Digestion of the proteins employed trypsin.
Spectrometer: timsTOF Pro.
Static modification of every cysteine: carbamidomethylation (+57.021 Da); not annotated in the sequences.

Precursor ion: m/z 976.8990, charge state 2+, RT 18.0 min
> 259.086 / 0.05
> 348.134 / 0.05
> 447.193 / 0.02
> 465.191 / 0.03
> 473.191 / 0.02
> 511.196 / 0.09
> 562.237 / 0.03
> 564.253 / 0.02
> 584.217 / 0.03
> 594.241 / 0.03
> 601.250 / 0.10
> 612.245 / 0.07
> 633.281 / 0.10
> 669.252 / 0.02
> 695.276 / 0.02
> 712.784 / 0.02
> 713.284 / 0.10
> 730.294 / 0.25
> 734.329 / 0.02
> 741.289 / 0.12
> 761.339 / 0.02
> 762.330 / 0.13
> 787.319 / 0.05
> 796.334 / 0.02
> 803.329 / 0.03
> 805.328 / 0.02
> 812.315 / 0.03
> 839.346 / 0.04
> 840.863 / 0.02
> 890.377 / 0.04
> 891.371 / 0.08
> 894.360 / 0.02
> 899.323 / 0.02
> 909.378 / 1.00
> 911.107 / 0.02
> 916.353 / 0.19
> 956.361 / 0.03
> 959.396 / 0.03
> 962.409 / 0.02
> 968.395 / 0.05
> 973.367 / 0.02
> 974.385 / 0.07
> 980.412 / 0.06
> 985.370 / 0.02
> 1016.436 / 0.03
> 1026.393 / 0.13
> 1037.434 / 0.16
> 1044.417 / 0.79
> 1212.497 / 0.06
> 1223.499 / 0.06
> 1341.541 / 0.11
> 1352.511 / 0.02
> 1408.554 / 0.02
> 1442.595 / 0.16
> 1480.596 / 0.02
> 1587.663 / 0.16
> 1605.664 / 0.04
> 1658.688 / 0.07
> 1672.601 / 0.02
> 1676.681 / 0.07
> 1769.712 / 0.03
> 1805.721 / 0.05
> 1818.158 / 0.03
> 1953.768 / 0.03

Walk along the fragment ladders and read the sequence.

Since the precursor at m/z 976.8990 has charge 2+, its neutral mass is 1951.783 Da.

y series, read from the C-terminus, beginning at water plus a proton (19.018):
y ion 348.134: +329.116 = a gap, left open
y ion 511.196: +163.062 = Y
y ion 612.245: +101.049 = T
y ion 741.289: +129.044 = E
y ion 812.315: +71.026 = A
y ion 909.378: +97.063 = P
y ion 980.412: +71.034 = A
y ion 1037.434: +57.022 = G
y ion 1223.499: +186.065 = a gap that could be W, or A + D, or E + G
y ion 1480.596: +257.097 = a gap that could be A + W, or C(+57.02) + P, or E + Q
Gap between the last y ion and the whole peptide (MH+): 472.19 = a gap, left open

Reading the b ions from the N-terminus, with a proton (1.007) as the start:
b ion 473.191: +472.184 = a gap, left open
b ion 601.250: +128.059 = Q
b ion 730.294: +129.044 = E
b ion 787.319: +57.025 = G
b ion 916.353: +129.034 = E
b ion 973.367: +57.014 = G
b ion 1044.417: +71.050 = A
b ion 1212.497: +168.080 = a gap that could be A + P
b ion 1341.541: +129.044 = E
b ion 1442.595: +101.054 = T
b ion 1605.664: +163.069 = Y
Last b -> MH+ - H2O (whole peptide): 329.12 = a gap, left open

That gives <472.184>QEGEGAPAETY<329.116>; these steps do not settle the rest.

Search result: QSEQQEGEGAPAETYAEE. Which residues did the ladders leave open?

Gap 472.184 -> QSEQ (472.192)
Gap 329.116 -> AEE (329.122)
The peptide's calculated mass is 1951.792 Da.

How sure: 99%
Peak labels: 259.086 = y2-H2O | 348.134 = y3 | 465.191 = internal AETY | 473.191 = b4 | 511.196 = y4 | 584.217 = b5-NH3 | 594.241 = y5-H2O | 601.250 = b5 | 612.245 = y5 | 633.281 = internal PAETYA | 713.284 = b6-NH3 | 730.294 = b6 | 741.289 = y6 | 787.319 = b7 | 812.315 = y7 | 891.371 = y8-H2O | 899.323 = b8-NH3 | 909.378 = y8 | 916.353 = b8 | 956.361 = b9-NH3 | 962.409 = y9-H2O | 968.395 = precursor-NH3^2 | 973.367 = b9 | 980.412 = y9 | 1026.393 = b10-H2O | 1037.434 = y10 | 1044.417 = b10 | 1212.497 = b12 | 1223.499 = y12 | 1341.541 = b13 | 1352.511 = y13 | 1442.595 = b14 | 1480.596 = y14 | 1587.663 = b15-H2O | 1605.664 = b15 | 1658.688 = b16-H2O | 1676.681 = b16 | 1805.721 = b17